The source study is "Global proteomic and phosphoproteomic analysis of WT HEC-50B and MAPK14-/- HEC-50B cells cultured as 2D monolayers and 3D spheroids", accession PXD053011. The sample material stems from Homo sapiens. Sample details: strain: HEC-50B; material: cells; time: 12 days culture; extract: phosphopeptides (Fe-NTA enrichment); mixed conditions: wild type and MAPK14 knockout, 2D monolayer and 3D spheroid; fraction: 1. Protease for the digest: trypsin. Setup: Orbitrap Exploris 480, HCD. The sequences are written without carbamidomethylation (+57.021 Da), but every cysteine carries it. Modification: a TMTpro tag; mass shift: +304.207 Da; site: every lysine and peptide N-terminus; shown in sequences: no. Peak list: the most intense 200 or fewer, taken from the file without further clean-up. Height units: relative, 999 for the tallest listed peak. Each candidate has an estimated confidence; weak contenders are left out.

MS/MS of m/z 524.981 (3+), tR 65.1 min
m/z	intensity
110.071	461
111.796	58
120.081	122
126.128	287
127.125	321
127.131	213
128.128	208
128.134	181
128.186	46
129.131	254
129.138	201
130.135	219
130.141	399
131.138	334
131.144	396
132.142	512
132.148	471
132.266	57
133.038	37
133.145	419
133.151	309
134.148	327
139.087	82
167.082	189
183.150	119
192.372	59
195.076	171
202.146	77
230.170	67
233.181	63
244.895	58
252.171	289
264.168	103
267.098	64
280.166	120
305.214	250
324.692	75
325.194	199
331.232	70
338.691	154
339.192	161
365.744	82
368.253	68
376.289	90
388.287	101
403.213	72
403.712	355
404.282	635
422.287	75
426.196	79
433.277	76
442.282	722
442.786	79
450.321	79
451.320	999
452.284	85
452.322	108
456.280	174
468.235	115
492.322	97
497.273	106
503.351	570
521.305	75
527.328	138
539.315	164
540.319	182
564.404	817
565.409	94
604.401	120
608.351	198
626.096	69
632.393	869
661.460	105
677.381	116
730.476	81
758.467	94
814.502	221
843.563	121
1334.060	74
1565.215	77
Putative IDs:
1) VVELS(ph)PLK 99%
Modified residues: phosphorylation on S5 | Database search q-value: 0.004 | Protein match: Histone-lysine N-methyltransferase, H3 lysine-79 specific (DOT1L, Q8TEK3) | Location: 293-300 | Species: Homo sapiens | Order taken from the database: L4-S5
Labelled peaks: y_1 = 451.320, y_2 = 564.404, y_3 = 661.460, y_3 2+ = 331.232, b_1 = 404.282, b_2 = 503.351, b_3 = 632.393, y_4-H3PO4 = 730.476, y_4-H3PO4 2+ = 365.744, y_5-H3PO4 = 843.563, y_5-H3PO4 2+ = 422.287, b_5-H3PO4 = 814.502, a_1 = 376.289, a_3 = 604.401, parent-H3PO4 3+ = 492.322, intact tag = 305.214, reporter ion = 126.128, reporter ion = 127.125, reporter ion = 127.131, reporter ion = 128.128, reporter ion = 128.134, reporter ion = 129.131, reporter ion = 129.138, reporter ion = 130.135, reporter ion = 130.141, reporter ion = 131.138, reporter ion = 131.144, reporter ion = 132.142, reporter ion = 132.148, reporter ion = 133.145, reporter ion = 133.151, reporter ion = 134.148, y_1 13C = 452.322, y_2 13C = 565.409